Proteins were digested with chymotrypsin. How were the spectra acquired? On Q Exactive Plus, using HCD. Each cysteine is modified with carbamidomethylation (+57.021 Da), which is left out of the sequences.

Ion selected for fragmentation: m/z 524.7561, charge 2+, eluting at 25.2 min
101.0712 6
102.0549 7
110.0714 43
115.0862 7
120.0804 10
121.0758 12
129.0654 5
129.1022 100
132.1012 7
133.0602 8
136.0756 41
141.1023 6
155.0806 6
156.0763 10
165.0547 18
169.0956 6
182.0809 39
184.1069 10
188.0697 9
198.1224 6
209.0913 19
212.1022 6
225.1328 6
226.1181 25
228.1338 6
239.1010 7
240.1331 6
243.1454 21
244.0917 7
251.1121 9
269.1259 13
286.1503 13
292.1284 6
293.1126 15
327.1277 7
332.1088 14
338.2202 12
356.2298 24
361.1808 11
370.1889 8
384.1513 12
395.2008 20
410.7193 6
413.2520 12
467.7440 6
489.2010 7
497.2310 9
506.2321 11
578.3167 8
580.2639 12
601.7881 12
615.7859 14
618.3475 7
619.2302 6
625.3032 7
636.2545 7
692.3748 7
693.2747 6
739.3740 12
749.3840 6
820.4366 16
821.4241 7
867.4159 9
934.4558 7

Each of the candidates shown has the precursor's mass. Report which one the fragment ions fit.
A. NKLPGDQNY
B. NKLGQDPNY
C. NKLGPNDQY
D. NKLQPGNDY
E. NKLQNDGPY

Result: C, NKLGPNDQY. b and y ions matched in the spectrum: 7 for A, 9 for B, 11 for C, 7 for D and 7 for E.

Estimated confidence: almost certain, 99%
Explained peaks:
y1	182.0809
y5	636.2545
y6	693.2747
y8	934.4558
y8^2+	467.7440
b2	243.1454
b3	356.2298
b4	413.2520
b7	739.3740
b7^2+	370.1889
b8	867.4159
y2-H2O	292.1284
y2-NH3	293.1126
y5-NH3	619.2302
b2-H2O	225.1328
b2-NH3	226.1181
b3-H2O	338.2202
b4-H2O^2+	198.1224
b7-H2O^2+	361.1808
internal-GPN	269.1259
internal-PND	327.1277
internal-GPND	384.1513
imm(Q)	101.0712
imm(Y)	136.0756